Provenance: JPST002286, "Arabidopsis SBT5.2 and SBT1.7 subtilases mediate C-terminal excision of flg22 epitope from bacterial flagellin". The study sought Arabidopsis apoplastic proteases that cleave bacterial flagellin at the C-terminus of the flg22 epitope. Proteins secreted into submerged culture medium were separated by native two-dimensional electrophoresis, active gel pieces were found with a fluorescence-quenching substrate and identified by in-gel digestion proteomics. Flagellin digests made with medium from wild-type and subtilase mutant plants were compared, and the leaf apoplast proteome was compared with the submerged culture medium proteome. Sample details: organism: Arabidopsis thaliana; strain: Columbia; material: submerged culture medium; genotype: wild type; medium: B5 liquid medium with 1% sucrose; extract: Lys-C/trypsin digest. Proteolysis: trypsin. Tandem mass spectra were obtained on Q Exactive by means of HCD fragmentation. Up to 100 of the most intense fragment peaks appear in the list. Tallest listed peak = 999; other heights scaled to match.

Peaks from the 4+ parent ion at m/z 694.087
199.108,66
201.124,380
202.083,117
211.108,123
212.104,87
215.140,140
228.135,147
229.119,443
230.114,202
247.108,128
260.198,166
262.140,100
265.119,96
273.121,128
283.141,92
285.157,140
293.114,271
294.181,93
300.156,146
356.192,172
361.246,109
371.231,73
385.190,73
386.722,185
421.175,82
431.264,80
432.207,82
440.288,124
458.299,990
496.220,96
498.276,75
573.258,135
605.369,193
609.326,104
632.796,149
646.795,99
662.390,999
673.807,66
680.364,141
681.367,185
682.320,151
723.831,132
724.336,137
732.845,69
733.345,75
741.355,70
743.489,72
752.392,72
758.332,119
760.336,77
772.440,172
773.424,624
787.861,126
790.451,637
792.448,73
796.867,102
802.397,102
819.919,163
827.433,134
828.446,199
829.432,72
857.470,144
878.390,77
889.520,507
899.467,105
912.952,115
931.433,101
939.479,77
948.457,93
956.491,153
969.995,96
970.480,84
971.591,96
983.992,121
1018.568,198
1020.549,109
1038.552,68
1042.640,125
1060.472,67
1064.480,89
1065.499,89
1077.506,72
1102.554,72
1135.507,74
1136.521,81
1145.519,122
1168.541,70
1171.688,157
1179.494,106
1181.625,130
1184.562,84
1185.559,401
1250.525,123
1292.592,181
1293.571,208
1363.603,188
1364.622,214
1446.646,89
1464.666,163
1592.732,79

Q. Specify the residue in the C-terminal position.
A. That is lysine (K).

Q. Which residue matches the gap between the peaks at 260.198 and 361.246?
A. Gap: 101.048 | Match: threonine (T) | Residue mass: 101.048

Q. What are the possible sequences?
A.
1. IDASEETNREFATQYEVQGFPTIK (0.99)

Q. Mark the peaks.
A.
260.198: y2
361.246: y3
458.299: y4
605.369: y5
662.390: y6
790.451: y7
889.520: y8
1018.568: y9
1181.625: y10
229.119: b2
300.156: b3
1145.519: b10
573.258: b10 2+
1292.592: b11
646.795: b11 2+
1363.603: b12
682.320: b12 2+
1464.666: b13
732.845: b13 2+
1592.732: b14
796.867: b14 2+
878.390: b15 2+
440.288: y4-H2O
294.181: y5-H2O 2+
772.440: y7-H2O
773.424: y7-NH3
386.722: y7-H2O 2+
1185.559: y20-NH3 2+
211.108: b2-H2O
673.807: b12-NH3 2+
1446.646: b13-H2O
723.831: b13-H2O 2+
787.861: b14-H2O 2+
201.124: a2
199.108: PT internal
212.104: TQ-H2O internal
215.140: TI internal
228.135: VQ internal
230.114: TQ internal
265.119: YE-CO internal
285.157: VQG internal
293.114: YE internal
421.175: QYE internal
724.336: b13-H2O 2+ isotope
733.345: b13 2+ isotope